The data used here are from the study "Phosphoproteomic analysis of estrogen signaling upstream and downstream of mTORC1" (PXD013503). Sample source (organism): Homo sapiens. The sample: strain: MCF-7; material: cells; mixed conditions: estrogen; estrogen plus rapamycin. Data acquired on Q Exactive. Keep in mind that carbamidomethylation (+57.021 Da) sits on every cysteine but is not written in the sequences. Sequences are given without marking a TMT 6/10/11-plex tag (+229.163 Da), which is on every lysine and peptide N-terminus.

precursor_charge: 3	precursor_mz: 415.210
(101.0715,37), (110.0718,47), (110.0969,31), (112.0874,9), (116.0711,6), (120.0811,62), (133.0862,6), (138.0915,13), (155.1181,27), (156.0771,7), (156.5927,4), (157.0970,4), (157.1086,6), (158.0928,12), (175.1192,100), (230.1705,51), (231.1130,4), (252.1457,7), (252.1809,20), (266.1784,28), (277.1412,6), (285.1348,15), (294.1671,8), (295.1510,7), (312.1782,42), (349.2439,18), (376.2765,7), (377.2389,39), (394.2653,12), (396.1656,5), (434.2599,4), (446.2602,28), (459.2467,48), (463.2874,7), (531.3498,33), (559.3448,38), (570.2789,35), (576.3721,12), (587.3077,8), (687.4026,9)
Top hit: FS[Phospho]LQFHR (0.99)
Calculated mass: 1242.6113 Da
Matched intensity: 72%
Backbone bonds with an ion: 5 of 6
Source protein: Mitogen-activated protein kinase kinase kinase 1 (MAP3K1, Q13233)
Precursor neutral mass: 1242.608 Da
Ion assignments: immonium Q (101.0715), immonium H (110.0718), immonium R-NH3 (112.0874), immonium F (120.0811), y2++ (156.5927), y1-H2O+ (157.1086), y1-NH3+ (158.0928), y1+ (175.1192), whole tag (230.1705), internal-FH (285.1348), y2-H2O+ (294.1671), y2-NH3+ (295.1510), y2+ (312.1782), a1+ (349.2439), b1+ (377.2389), b2-H3PO4+ (446.2602), y3+ (459.2467), b3-H3PO4+ (559.3448), y4-NH3+ (570.2789), y4+ (587.3077), b4-H3PO4+ (687.4026)